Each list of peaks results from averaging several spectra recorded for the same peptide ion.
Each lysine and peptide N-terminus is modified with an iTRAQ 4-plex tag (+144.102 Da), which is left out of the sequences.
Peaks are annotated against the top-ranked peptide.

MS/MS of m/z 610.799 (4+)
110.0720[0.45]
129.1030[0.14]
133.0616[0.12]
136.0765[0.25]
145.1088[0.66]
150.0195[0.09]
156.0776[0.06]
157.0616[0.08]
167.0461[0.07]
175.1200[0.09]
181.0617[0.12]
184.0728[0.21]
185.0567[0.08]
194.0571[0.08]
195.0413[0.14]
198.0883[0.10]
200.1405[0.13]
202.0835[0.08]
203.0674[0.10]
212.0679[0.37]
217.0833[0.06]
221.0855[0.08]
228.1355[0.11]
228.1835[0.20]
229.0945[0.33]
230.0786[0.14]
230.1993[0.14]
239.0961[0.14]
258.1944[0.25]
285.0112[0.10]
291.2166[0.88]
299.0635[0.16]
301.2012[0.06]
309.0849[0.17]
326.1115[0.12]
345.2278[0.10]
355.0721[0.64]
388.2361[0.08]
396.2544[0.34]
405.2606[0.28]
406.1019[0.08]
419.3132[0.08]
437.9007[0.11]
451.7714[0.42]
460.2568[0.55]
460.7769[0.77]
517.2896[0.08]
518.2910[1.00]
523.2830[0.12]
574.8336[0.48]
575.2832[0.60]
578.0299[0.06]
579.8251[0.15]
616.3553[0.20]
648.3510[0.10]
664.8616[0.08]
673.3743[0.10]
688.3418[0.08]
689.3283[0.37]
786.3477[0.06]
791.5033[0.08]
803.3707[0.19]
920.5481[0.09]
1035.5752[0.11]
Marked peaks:
whole tag	145.11
internal SD-18	185.06
internal DN-28	202.08
internal SD	203.07
internal NN	229.09
internal DN	230.08
a(1)	230.20
b(1)	258.19
y(1)	291.22
b(2)	345.23
y(4)^2	396.25
y(5)-18^2	451.77
b(3)	460.26
y(5)^2	460.78
y(6)^2	518.29
y(7)^2	574.83
b(4)	575.28
y(8)-64^2	616.36
y(8)^2	648.35
b(5)	689.33
b(6)-17	786.35
y(4)	791.50
b(6)	803.37
y(5)	920.55
y(6)	1035.58
Possible sequences:
* LSDDNNNNNM[Oxidation]IDENNKK, probability 98%
Mods: oxidation on M10
Bonds covered: 12 of 16
Order taken from the database: N14-K16

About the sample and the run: The sample was sourced from Plasmodium falciparum. Fragmentation = HCD.